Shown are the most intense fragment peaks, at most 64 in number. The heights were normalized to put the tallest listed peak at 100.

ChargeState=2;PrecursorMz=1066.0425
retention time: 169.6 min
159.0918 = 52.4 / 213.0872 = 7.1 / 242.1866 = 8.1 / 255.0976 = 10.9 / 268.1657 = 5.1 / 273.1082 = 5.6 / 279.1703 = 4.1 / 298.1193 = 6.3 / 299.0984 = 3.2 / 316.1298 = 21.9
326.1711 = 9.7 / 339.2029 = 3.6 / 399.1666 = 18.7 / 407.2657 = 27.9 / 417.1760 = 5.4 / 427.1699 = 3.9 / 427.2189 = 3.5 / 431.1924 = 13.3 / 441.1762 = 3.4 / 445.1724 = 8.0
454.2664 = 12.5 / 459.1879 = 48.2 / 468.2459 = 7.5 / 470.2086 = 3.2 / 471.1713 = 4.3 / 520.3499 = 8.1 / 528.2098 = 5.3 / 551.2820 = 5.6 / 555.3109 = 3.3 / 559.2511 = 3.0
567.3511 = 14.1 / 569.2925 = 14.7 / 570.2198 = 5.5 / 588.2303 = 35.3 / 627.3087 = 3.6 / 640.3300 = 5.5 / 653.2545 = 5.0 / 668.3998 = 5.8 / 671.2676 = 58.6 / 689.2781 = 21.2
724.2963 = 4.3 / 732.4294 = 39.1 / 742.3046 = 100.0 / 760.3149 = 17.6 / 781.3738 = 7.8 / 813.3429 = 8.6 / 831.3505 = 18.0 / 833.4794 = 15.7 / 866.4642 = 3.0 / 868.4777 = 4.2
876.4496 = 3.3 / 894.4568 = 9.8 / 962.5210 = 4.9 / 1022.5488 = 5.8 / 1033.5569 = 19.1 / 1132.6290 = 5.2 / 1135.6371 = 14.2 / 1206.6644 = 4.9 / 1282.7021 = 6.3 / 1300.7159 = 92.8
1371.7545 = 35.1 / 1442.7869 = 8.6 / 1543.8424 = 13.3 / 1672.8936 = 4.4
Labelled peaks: y2+ +LF 279.1703; y3+ +K 407.2657; y4+ +I 520.3499; y6+ +PD 732.4294; y7+ +T 833.4794; y8+ +E 962.5210; y9+ +A 1033.5569; y10+ +V 1132.6290; y12+ +PA 1300.7159; y13+ +A 1371.7545; y14+ +A 1442.7869; y15+ +T 1543.8424; y16+ +E 1672.8936; b2+ +[+42.0106]-TE 273.1082; b3+ +W 459.1879; b4+ +E 588.2303; b5+ +T 689.2781; b6+ +A 760.3149; b7+ +A 831.3505; y12-H2O+ 1282.7021; b2-H2O+ 255.0976; b3-H2O+ 441.1762; b4-H2O+ 570.2198; b5-H2O+ 671.2676; b6-H2O+ 742.3046; b7-H2O+ 813.3429; a3+ 431.1924; internal-PD 213.0872; internal-IK 242.1866; internal-PAV 268.1657; internal-EW-H2O 298.1193; internal-EW 316.1298; internal-PDI 326.1711; internal-APAV 339.2029; internal-WET-H2O 399.1666; internal-WET 417.1760; internal-TPDI 427.2189; internal-EWE 445.1724; internal-PDIK 454.2664; internal-PAVAE 468.2459; internal-PDIKL 567.3511; internal-PAVAET 569.2925; Imm-W 159.0918
Interpretation: [+42.0106]-TEWETAAPAVAETPDIKLF
Confidence in the match: strong
Formula: C98H147N21O32
Monoisotopic mass: 2130.0521 Da
Precursor error: +8.6 ppm
From protein: Small ribosomal subunit protein uS7 (RPS5, P46782)
Observed mass: 2130.070 Da

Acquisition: Sample: Homo sapiens. Recorded for this sample: material: glioblastoma cell line cells. Note that fragmentation was by HCD.